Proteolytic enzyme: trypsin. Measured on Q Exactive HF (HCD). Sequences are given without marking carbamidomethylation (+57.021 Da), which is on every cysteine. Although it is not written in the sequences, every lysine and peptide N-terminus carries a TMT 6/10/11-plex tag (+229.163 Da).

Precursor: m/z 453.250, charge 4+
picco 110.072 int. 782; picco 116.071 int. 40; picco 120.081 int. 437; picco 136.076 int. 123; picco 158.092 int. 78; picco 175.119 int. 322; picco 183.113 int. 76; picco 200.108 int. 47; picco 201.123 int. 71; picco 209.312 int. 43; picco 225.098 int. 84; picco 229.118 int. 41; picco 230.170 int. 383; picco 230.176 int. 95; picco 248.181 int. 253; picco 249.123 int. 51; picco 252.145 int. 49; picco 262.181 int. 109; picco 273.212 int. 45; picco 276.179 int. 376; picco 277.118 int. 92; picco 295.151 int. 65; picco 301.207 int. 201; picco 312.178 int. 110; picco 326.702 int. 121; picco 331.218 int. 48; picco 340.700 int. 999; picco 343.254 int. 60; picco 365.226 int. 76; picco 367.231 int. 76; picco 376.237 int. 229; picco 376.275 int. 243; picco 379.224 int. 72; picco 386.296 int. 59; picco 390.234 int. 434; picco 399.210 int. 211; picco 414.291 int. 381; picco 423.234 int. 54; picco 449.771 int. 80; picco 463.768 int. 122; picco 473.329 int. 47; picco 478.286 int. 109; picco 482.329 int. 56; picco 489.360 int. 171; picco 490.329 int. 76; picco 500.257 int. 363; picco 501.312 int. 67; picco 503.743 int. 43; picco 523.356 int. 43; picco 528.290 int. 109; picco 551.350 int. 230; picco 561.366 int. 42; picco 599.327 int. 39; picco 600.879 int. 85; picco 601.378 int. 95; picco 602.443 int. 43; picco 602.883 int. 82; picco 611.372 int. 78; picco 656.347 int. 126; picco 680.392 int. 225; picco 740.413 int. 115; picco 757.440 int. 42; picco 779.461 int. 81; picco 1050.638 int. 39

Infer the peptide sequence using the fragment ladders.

Precursor at m/z 453.250 and 4+, hence neutral mass 1808.971 Da.

Beginning at water plus a proton (19.018), read the y ions from the C-terminus:
y1 175.119: +156.101 = R
y2 312.178: +137.059 = H
y3 399.210: +87.032 = S
y4 500.257: +101.047 = T
y5 599.327: +99.070 = V
y6 656.347: +57.020 = G
How far from the last y ion to MH+? 1153.63 = unidentified residues

b series (read from the N-terminus; start 1.007, a proton):
b1 301.207: +300.200 = A with the terminal +229.16
b2 414.291: +113.084 = L/I
b3 551.350: +137.059 = H
b4 680.392: +129.042 = E
b5 779.461: +99.069 = V

Across the two ladders, b 779.461 to the complement of y 656.347: 375.18 = unidentified residues

Combined: ALHEV[gap 375.18]GVTSHR. These steps give only the mass of each gap. Each L may be isoleucine.

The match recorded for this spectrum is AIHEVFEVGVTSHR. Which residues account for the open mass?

- FEV: calculated 375.179, observed 375.18
Whole peptide: calculated 1808.974 Da, measured 1808.971.

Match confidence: almost certain
Peaks accounted for:
| m/z | ion |
|---|---|
| 175.119 | y1 |
| 312.178 | y2 |
| 399.210 | y3 |
| 200.108 | y3²⁺ |
| 500.257 | y4 |
| 599.327 | y5 |
| 656.347 | y6 |
| 301.207 | b1 |
| 414.291 | b2 |
| 551.350 | b3 |
| 276.179 | b3²⁺ |
| 680.392 | b4 |
| 340.700 | b4²⁺ |
| 779.461 | b5 |
| 390.234 | b5²⁺ |
| 463.768 | b6²⁺ |
| 528.290 | b7²⁺ |
| 158.092 | y1-NH3 |
| 295.151 | y2-NH3 |
| 273.212 | a1 |
| 386.296 | a2 |
| 523.356 | a3 |
| 183.113 | VT-H2O internal |
| 201.123 | VT internal |
| 225.098 | SH internal |
| 229.118 | EV internal |
| 249.123 | FE-CO internal |
| 277.118 | FE internal |
| 110.072 | immonium H |
| 120.081 | immonium F |
| 230.170 | tag ion |